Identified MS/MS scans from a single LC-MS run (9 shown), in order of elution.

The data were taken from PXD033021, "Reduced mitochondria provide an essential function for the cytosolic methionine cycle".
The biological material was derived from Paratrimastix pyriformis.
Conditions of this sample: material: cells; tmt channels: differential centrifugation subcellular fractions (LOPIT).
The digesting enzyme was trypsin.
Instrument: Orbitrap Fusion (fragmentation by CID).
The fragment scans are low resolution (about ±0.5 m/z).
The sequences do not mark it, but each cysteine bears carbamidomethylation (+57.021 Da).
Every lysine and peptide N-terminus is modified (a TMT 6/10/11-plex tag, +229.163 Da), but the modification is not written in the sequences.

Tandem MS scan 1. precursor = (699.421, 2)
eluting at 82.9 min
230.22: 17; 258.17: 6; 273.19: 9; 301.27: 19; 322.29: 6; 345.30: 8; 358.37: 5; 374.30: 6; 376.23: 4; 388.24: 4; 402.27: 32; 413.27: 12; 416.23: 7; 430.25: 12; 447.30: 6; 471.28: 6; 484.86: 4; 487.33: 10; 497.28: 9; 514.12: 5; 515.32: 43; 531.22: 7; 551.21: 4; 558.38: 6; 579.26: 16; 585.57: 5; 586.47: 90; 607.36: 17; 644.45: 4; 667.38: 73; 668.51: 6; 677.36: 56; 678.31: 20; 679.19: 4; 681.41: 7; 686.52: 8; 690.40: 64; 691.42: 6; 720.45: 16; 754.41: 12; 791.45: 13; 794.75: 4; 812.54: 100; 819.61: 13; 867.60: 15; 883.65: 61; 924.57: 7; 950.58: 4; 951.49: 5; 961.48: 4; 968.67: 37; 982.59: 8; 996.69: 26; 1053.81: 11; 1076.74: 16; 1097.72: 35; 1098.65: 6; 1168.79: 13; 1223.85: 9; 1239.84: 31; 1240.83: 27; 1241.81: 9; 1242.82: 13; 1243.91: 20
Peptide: ATIAPALTPASR
P(correct): 99%
Alternatives: none
Modifications: only the fixed ones | Formula: C59[13C]4H109N16[15N]O18 | Cleavages seen: 9 of 11 | Organism: Paratrimastix pyriformis | Measured neutral mass: 1396.827 Da
Ions assigned:
mz,ion
273.19,a1
301.27,b1
358.37,y7^2
374.30,a2
402.27,b2
413.27,y4-NH3
430.25,y4
487.33,a3
497.28,b3-H2O
515.32,b3
531.22,y5
558.38,a4
586.47,b4
644.45,y6
690.40,p-H2O^2
754.41,b6
812.54,y8
867.60,b7
883.65,y9
950.58,b8-H2O
968.67,b8
996.69,y10
1097.72,y11
1098.65,y11 iso1
1223.85,b11

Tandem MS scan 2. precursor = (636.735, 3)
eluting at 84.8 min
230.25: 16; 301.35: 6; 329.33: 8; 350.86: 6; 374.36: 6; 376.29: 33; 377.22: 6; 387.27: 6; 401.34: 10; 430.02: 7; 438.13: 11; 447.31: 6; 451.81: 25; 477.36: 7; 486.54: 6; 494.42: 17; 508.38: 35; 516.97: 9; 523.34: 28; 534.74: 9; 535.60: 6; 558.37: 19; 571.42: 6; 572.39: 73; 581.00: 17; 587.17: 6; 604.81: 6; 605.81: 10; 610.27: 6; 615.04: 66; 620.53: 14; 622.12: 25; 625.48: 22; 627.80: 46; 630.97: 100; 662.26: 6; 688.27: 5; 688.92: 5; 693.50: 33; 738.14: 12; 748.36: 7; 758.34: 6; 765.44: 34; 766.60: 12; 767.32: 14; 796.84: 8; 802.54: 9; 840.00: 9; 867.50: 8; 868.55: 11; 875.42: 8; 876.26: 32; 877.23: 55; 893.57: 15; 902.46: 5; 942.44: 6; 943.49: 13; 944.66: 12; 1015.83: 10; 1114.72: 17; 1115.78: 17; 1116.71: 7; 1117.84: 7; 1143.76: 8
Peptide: KLTTLQQNFK
P(correct): 99%
Alternatives: none
Modifications: only the fixed ones | Formula: C79[13C]12H153N18[15N]3O22 | Cleavages seen: 7 of 9 | Organism: Paratrimastix pyriformis | Measured neutral mass: 1907.183 Da
Ions assigned:
mz,ion
350.86,b2^2
376.29,y1
377.22,y1 iso1
401.34,b3^2
447.31,y5^2
451.81,b4^2
508.38,b5^2
523.34,y2
572.39,b6^2
604.81,y8^2
630.97,p-H2O^3
693.50,b8^2
748.36,y4-NH3
765.44,y4
766.60,y4 iso1
767.32,b9^2
893.57,y5
902.46,b4
1015.83,b5
1143.76,b6

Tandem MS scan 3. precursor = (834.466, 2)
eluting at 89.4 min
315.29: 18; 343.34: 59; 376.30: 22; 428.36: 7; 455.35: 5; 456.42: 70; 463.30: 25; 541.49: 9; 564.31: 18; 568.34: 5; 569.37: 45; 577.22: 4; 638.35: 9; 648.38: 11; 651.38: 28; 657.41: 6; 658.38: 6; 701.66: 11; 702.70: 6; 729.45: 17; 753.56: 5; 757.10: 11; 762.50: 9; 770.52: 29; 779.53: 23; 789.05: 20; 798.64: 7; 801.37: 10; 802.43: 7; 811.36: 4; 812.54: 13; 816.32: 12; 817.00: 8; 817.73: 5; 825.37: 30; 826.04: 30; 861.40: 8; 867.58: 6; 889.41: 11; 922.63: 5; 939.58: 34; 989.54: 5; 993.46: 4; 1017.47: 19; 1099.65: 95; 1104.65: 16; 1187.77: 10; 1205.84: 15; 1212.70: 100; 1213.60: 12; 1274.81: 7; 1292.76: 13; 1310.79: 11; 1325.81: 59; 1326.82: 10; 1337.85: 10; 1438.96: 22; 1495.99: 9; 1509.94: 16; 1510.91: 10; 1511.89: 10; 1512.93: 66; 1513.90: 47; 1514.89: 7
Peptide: LILCCQSTSK
P(correct): 99%
Alternatives: none
Modifications: only the fixed ones | Formula: C65[13C]8H128N16[15N]2O21S2 | Cleavages seen: 9 of 9 | Organism: Paratrimastix pyriformis | Measured neutral mass: 1666.917 Da
Ions assigned:
mz,ion
315.29,a1
343.34,b1
376.30,y1
428.36,a2
456.42,b2
463.30,y2
541.49,a3
564.31,y3
569.37,b3
651.38,y4
701.66,a4
729.45,b4
762.50,y5-NH3
779.53,y5
825.37,p-H2O^2
889.41,b5
922.63,y6-NH3
939.58,y6
989.54,a6
1017.47,b6
1099.65,y7
1104.65,b7
1187.77,b8-H2O
1205.84,b8
1212.70,y8
1213.60,y8 iso1
1274.81,b9-H2O
1292.76,b9
1325.81,y9
1326.82,y9 iso1

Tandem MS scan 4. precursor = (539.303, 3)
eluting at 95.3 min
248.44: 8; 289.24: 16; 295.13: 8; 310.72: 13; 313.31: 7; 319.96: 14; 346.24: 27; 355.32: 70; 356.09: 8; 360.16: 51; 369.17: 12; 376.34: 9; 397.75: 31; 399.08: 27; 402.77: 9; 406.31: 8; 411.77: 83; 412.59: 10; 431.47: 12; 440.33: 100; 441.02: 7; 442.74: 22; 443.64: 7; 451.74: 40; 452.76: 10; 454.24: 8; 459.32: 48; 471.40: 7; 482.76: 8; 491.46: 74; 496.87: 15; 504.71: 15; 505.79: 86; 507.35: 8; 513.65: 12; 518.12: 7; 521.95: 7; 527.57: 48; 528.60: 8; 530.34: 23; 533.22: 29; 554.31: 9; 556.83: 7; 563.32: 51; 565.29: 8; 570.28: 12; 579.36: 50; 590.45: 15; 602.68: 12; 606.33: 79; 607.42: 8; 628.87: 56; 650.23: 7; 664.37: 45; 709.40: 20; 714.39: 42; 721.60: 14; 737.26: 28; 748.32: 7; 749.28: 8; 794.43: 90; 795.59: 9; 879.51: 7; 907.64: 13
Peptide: HIGTALGMFVANR
P(correct): 99%
Alternatives: none
Modifications: only the fixed ones | Formula: C69[13C]4H119N20[15N]O18S | Cleavages seen: 9 of 12 | Organism: Paratrimastix pyriformis | Measured neutral mass: 1614.887 Da
Ions assigned:
mz,ion
289.24,y2
319.96,b4^2
355.32,b5^2
360.16,y3
369.17,y6^2
397.75,y7^2
402.77,b6-H2O^2
411.77,b6^2
431.47,b7-H2O^2
440.33,b7^2
454.24,y8^2
459.32,y4
496.87,b8-H2O^2
505.79,b8^2
570.28,b9-H2O^2
579.36,b9^2
606.33,y5
607.42,y5 iso1
628.87,b10^2
664.37,b11^2
709.40,b5
721.60,b12^2
737.26,y6
794.43,y7
795.59,y7 iso1
879.51,b7

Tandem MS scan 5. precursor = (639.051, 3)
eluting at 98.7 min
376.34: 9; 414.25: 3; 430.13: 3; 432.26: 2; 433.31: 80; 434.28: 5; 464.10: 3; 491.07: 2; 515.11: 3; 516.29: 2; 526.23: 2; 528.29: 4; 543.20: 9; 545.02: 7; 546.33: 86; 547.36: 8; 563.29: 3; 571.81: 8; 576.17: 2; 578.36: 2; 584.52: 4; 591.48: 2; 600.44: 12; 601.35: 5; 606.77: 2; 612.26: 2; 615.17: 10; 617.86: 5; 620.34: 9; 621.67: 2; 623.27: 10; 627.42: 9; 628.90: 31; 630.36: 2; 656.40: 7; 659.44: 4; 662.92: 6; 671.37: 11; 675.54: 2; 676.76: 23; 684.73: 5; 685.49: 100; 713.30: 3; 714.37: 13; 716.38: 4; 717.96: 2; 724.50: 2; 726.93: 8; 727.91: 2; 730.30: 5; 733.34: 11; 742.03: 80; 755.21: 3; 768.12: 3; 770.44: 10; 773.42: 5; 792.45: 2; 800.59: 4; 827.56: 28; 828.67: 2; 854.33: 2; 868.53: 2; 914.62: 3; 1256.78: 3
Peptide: NTAVVISNNGGIIGK
P(correct): 99%
Alternatives: none
Modifications: only the fixed ones | Formula: C78[13C]8H149N21[15N]2O25 | Cleavages seen: 10 of 14 | Organism: Paratrimastix pyriformis | Measured neutral mass: 1914.131 Da
Ions assigned:
mz,ion
376.34,y1
433.31,y2
434.28,y2 iso1
528.29,y3-H2O
545.02,y9^2
546.33,y3
547.36,y3 iso1
571.81,b9^2
600.44,b10^2
615.17,b4
628.90,b11^2
659.44,y4
676.76,b12-H2O^2 or b12-NH3^2
685.49,b12^2
714.37,b5
716.38,y5
733.34,b13-H2O^2 or b13-NH3^2
742.03,b13^2
770.44,b14^2
773.42,y6
827.56,b6
828.67,b6 iso1
914.62,b7
1256.78,b11

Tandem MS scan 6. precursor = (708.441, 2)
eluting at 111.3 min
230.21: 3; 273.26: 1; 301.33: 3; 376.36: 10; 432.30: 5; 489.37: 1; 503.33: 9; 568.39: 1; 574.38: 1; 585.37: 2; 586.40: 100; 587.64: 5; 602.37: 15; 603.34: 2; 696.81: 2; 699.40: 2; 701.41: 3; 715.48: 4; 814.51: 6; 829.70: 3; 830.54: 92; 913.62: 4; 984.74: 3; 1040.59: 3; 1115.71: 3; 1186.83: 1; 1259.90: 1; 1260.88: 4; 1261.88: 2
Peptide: AMAVLDPIK
P(correct): 99%
Alternatives: none
Modifications: only the fixed ones | Formula: C59[13C]8H116N12[15N]2O16S | Cleavages seen: 8 of 8 | Organism: Paratrimastix pyriformis | Measured neutral mass: 1414.867 Da
Ions assigned:
mz,ion
273.26,a1
301.33,b1
376.36,y1
432.30,b2
489.37,y2
503.33,b3
586.40,y3
602.37,b4
603.34,b4 iso1
701.41,y4
715.48,b5
814.51,y5
830.54,b6
913.62,y6
984.74,y7
1040.59,b8
1115.71,y8

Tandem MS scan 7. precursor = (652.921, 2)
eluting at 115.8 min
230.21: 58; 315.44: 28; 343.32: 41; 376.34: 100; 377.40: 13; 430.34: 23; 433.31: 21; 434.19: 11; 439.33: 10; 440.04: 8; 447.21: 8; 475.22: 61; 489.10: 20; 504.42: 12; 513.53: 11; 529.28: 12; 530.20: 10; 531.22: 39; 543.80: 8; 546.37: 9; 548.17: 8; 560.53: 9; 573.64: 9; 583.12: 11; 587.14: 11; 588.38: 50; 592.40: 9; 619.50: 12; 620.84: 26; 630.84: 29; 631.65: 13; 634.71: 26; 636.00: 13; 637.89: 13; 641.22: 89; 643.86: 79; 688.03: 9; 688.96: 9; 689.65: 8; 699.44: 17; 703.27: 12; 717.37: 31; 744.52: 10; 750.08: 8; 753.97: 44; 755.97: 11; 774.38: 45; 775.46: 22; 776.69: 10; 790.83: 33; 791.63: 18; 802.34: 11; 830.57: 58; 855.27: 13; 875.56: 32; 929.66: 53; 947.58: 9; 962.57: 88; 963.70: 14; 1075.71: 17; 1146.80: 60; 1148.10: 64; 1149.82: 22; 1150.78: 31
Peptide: ISTWLVK
P(correct): 99%
Alternatives: none
Modifications: only the fixed ones | Formula: C57[13C]8H107N11[15N]2O14 | Cleavages seen: 6 of 6 | Organism: Paratrimastix pyriformis | Measured neutral mass: 1303.827 Da
Ions assigned:
mz,ion
315.44,a1
343.32,b1
376.34,y1
377.40,y1 iso1
430.34,b2
475.22,y2
531.22,b3
588.38,y3
643.86,p-H2O^2
699.44,b4-H2O
717.37,b4
774.38,y4
775.46,y4 iso1
830.57,b5
875.56,y5
929.66,b6
962.57,y6
963.70,y6 iso1

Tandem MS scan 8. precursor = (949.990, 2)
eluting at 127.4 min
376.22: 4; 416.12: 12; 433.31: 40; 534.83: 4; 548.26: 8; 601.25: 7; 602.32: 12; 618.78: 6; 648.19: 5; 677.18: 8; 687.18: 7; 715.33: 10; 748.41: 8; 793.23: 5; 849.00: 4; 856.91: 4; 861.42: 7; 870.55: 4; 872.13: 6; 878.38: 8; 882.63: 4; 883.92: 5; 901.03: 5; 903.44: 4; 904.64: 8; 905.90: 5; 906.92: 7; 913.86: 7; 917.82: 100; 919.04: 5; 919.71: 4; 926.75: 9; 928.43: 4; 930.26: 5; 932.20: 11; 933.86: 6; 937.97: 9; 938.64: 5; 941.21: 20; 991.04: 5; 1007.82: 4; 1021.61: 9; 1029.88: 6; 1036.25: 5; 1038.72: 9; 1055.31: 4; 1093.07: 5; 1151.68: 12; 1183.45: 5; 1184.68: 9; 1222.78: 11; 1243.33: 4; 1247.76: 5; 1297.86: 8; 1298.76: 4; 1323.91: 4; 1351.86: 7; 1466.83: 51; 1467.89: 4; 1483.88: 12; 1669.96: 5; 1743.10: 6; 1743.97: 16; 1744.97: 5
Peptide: GEWLYCLAEDGK
P(correct): 99%
Alternatives: none
Modifications: only the fixed ones | Formula: C80[13C]8H133N17[15N]2O25S | Cleavages seen: 10 of 11 | Organism: Paratrimastix pyriformis | Measured neutral mass: 1897.965 Da
Ions assigned:
mz,ion
376.22,y1
416.12,b2
433.31,y2
548.26,y3
602.32,b3
715.33,b4
748.41,y5
878.38,b5
941.21,p-H2O^2
1021.61,y7
1038.72,b6
1151.68,b7
1184.68,y8
1222.78,b8
1297.86,y9
1298.76,y9 iso1
1351.86,b9
1466.83,b10
1467.89,b10 iso1
1483.88,y10

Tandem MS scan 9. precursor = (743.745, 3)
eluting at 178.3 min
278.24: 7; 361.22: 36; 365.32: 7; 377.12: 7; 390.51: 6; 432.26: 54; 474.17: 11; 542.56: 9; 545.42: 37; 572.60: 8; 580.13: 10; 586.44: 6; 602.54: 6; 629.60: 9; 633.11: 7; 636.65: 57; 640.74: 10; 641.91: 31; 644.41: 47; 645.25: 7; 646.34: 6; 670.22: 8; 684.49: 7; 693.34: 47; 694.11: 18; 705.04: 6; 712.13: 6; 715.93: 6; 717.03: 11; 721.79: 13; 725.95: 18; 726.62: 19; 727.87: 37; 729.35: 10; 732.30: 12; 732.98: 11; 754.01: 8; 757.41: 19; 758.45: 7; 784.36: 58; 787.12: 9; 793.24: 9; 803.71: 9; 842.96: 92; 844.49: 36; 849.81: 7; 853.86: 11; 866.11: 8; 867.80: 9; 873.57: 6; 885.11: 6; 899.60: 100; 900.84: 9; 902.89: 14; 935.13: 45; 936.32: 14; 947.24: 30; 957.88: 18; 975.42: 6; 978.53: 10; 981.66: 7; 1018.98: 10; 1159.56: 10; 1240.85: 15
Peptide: M[Oxidation]PLEACPDLLSLVLASVR
P(correct): 99%
Alternatives: none
Modifications: oxidation on M1 | Formula: C95[13C]4H170N23[15N]O29S2 | Cleavages seen: 12 of 17 | Organism: Paratrimastix pyriformis | Measured neutral mass: 2228.213 Da
Ions assigned:
mz,ion
361.22,y3
377.12,b1
432.26,y4
474.17,b2
545.42,y5
633.11,y12-H2O^2
636.65,b9^2
641.91,y12^2
644.41,y6
645.25,y6 iso1
684.49,b10-H2O^2
693.34,b10^2
721.79,y13^2
727.87,b11-H2O^2
757.41,y7 or y14^2
784.36,b12-H2O^2
793.24,b12^2
842.96,b13^2
844.49,y8
899.60,b14^2
935.13,b15^2
947.24,b6
978.53,b16^2
1018.98,b17-H2O^2
1159.56,b8